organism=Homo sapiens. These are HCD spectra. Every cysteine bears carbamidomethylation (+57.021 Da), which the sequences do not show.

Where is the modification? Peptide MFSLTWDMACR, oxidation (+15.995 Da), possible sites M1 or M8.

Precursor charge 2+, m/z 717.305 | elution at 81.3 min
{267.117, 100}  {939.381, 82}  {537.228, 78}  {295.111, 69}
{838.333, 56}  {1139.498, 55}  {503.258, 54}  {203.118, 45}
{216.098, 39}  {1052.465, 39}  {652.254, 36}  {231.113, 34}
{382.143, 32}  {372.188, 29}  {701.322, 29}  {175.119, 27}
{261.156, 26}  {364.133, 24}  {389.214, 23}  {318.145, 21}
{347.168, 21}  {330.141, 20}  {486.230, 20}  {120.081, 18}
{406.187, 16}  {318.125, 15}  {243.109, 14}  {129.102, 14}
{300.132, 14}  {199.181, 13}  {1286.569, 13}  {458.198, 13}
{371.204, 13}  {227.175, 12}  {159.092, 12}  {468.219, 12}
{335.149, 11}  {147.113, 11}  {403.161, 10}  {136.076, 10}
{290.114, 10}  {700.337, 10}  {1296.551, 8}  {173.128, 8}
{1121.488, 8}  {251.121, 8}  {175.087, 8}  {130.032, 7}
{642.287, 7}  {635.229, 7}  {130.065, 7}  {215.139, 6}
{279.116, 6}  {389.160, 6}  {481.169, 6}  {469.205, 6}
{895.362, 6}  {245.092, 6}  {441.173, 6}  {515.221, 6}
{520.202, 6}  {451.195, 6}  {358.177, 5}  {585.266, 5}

The modification is on M1: M(+15.99)FSLTWDMACR. Compatible with b2 at 295.111, y4 at 537.228 and y7 at 939.381: M1. Not compatible: M8.

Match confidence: secure, 99%
Peak assignments: 120.081 imm. F, 159.092 imm. W, 175.119 y1, 215.139 internal-LT, 231.113 b2-CH4SO, 267.117 a2, 295.111 b2, 318.125 y2-NH3, 318.145 b3-CH4SO, 335.149 y2, 364.133 b3-H2O, 382.143 b3, 389.160 y3-NH3, 403.161 internal-TWD, 406.187 y3, 520.202 y4-NH3, 537.228 y4, 635.229 y5-NH3, 652.254 y5, 838.333 y6, 939.381 y7, 1052.465 y8, 1121.488 y9-H2O, 1139.498 y9, 1286.569 y10